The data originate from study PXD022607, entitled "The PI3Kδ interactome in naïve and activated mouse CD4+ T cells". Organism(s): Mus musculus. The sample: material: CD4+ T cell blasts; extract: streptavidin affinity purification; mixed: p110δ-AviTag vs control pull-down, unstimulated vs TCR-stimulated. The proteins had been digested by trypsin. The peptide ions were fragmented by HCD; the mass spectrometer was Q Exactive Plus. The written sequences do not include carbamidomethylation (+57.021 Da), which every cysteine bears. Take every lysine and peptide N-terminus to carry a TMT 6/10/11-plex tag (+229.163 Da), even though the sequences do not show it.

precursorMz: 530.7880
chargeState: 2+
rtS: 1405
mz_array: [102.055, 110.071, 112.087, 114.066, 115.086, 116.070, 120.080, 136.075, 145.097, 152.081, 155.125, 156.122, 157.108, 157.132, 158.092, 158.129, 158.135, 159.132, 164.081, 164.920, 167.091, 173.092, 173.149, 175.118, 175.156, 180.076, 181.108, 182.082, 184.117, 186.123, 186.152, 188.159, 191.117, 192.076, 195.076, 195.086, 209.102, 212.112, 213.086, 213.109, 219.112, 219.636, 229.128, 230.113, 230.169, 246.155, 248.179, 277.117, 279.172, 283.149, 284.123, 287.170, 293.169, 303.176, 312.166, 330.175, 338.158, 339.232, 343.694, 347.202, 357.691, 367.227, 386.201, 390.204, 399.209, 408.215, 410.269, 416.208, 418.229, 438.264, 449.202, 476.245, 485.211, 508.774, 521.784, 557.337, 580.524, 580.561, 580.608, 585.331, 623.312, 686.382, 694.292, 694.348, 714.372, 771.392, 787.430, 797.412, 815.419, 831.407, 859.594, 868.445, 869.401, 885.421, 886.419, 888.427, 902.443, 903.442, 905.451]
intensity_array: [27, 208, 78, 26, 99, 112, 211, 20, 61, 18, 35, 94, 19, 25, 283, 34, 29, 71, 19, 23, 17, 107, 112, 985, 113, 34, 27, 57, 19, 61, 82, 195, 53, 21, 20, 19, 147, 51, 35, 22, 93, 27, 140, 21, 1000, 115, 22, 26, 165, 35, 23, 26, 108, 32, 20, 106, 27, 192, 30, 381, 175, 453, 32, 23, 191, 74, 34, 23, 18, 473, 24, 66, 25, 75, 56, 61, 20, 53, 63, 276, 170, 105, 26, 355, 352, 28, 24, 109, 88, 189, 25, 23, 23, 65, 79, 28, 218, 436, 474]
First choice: HAFETAR
Match confidence: very strong
Modifications: only the fixed ones; Mass error: -4.7 ppm; Bond coverage: 6 of 6; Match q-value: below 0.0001; Taxon: Mus musculus; Neutral mass: 1059.561 Da; Residues the ladder does not order: none
Peak labels:
| m/z | ion |
|---|---|
| 175.12 | y1 |
| 246.16 | y2 |
| 347.20 | y3 |
| 476.25 | y4 |
| 623.31 | y5 |
| 694.35 | y6 |
| 367.23 | b1 |
| 438.26 | b2 |
| 585.33 | b3 |
| 714.37 | b4 |
| 357.69 | b4++ |
| 815.42 | b5 |
| 408.22 | b5++ |
| 157.11 | y1-H2O |
| 158.09 | y1-NH3 |
| 229.13 | y2-NH3 |
| 330.18 | y3-NH3 |
| 230.11 | y4-NH3++ |
| 797.41 | b5-H2O |
| 399.21 | b5-H2O++ |
| 868.45 | b6-H2O |
| 339.23 | a1 |
| 410.27 | a2 |
| 557.34 | a3 |
| 686.38 | a4 |
| 787.43 | a5 |
| 521.78 | prec-H2O++ |
| 145.10 | internal TA-CO |
| 173.09 | internal TA |
| 191.12 | internal AF-CO |
| 219.11 | internal AF |
| 277.12 | internal FE |
| 449.20 | internal AFET |
| 102.06 | E immonium |
| 110.07 | H immonium |
| 112.09 | R-NH3 immonium |
| 120.08 | F immonium |
| 230.17 | tag ion |